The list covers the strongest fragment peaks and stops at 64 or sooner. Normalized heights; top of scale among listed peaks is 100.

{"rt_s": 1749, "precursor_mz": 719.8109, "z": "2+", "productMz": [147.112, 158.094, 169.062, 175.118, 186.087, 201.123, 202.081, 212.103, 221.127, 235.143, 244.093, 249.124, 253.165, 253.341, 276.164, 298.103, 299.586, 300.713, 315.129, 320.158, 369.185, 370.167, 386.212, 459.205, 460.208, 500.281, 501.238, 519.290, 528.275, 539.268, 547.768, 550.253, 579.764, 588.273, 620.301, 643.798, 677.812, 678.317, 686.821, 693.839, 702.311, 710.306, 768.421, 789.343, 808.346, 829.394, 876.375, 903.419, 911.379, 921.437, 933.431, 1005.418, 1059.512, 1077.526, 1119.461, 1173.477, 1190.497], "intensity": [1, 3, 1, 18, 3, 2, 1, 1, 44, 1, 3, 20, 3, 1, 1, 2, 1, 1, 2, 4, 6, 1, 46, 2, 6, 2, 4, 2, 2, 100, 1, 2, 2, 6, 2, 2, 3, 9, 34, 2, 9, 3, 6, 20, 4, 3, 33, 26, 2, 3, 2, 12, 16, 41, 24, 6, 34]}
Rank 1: TFANESSNSDPNR
Probability: 99%
Modifications: none; Formula: C57H87N19O25; Error: -3.3 ppm; Explained intensity: 50%; Neutral mass: 1437.607 Da; Order not fixed by the main ion series: T1-F2, P11-N12
Peak labels:
175.118	y1
386.212	y3
501.238	y4
588.273	y5
702.311	y6
789.343	y7
876.375	y8
1005.418	y9
1119.461	y10
1190.497	y11
249.124	b2
320.158	b3
158.094	y1-NH3
369.185	y3-NH3
1173.477	y11-NH3
221.127	a2
186.087	internal AN
202.081	internal SN
212.103	internal PN
244.093	internal NE
315.129	internal ANE

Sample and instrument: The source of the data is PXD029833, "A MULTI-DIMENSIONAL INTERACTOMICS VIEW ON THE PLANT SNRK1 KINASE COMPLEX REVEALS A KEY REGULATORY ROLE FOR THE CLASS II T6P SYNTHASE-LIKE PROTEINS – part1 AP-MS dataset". The sample was prepared from Arabidopsis thaliana. The protease used was trypsin.